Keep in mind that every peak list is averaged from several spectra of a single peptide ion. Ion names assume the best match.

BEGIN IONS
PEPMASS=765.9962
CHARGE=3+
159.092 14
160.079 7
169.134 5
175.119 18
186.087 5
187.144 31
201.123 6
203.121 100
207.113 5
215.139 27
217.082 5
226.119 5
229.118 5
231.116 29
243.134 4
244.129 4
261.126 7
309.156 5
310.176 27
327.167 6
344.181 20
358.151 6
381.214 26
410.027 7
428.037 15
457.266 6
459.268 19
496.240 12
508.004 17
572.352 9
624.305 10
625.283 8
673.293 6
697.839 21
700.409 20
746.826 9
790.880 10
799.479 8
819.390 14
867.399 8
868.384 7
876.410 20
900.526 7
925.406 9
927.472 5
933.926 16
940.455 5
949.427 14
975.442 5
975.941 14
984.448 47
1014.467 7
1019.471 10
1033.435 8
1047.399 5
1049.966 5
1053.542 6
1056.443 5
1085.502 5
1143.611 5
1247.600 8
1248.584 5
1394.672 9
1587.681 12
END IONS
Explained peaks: 159.092 Imm-W, 203.121 a2, 217.082 int TD, 231.116 b2, 310.176 y2, 358.151 int NGW, 381.214 y3, 496.240 y4, 624.305 y12-H3PO4 2+, 625.283 y5, 673.293 y12 2+, 697.839 y13-H3PO4 2+, 746.826 y13 2+, 790.880 y14-H3PO4 2+, 819.390 y15-H3PO4 2+, 868.384 y15 2+, 876.410 y16-H3PO4 2+, 925.406 y16 2+, 933.926 y17-H3PO4 2+, 949.427 y9-H3PO4, 984.448 y18-H3PO4 2+, 1033.435 y18 2+, 1047.399 y9, 1049.966 y19-H3PO4 2+, 1247.600 y12-H3PO4, 1248.584 y12-H3PO4 isotope, 1394.672 y13-H3PO4
Top hit: VMTDNGWFAARPS(ph)GTEDAYK, more likely than not; or VMTDNGWFAARPSGT(ph)EDAYK, less likely

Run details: This one is from Escherichia coli. Precursor fragmentation: HCD.